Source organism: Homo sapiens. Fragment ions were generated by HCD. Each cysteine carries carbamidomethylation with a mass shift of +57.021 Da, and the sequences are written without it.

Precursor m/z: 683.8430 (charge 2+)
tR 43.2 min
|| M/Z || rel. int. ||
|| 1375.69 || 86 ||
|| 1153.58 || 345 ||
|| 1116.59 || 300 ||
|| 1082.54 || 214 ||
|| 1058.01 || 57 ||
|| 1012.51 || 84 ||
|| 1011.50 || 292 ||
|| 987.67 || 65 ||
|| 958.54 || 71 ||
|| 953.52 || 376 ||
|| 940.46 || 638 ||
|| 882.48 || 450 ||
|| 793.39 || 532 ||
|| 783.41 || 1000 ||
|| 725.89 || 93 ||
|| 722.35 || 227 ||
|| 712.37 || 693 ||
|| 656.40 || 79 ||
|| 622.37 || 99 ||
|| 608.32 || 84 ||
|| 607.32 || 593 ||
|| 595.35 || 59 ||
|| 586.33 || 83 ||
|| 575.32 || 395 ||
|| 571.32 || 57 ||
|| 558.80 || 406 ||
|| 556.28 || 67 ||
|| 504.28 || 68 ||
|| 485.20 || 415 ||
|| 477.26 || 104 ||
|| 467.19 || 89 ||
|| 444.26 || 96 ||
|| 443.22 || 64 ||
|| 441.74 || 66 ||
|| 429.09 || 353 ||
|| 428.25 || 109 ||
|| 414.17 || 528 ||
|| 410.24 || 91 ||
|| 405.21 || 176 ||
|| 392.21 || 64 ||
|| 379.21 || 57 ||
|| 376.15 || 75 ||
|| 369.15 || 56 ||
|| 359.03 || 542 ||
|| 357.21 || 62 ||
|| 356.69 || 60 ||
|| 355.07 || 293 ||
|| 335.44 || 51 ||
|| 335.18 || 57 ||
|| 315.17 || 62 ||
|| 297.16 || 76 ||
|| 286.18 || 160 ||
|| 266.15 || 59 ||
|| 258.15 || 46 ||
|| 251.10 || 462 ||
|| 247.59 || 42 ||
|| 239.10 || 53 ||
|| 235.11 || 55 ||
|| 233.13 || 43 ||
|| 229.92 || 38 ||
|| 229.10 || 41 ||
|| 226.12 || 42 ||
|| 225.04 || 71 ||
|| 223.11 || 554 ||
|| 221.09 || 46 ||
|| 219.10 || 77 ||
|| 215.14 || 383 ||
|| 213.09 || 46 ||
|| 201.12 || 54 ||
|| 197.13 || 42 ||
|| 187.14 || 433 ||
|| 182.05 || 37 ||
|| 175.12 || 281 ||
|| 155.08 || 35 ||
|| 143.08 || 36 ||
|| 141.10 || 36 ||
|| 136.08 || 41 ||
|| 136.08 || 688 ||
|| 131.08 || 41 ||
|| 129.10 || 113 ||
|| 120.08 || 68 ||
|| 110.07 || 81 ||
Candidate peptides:
* SYYAVAHAVTER (confidence 0.99)
Molecular formula: C61H91N17O19; Calculated monoisotopic mass: 1365.6677 Da; Species: Homo sapiens
Assigned peaks: 175.12 -> y1+, 405.21 -> y3+, 504.28 -> y4+, 575.32 -> y5+, 712.37 -> y6+, 356.69 -> y6++, 783.41 -> y7+, 392.21 -> y7++, 882.48 -> y8+, 441.74 -> y8++, 953.52 -> y9+, 477.26 -> y9++, 1116.59 -> y10+, 558.80 -> y10++, 251.10 -> b2+, 414.17 -> b3+, 485.20 -> b4+, 467.19 -> b4-H2O+, 223.11 -> a2+, 201.12 -> int VT, 235.11 -> int YA, 379.21 -> int AVAH, 110.07 -> H immonium, 136.08 -> Y immonium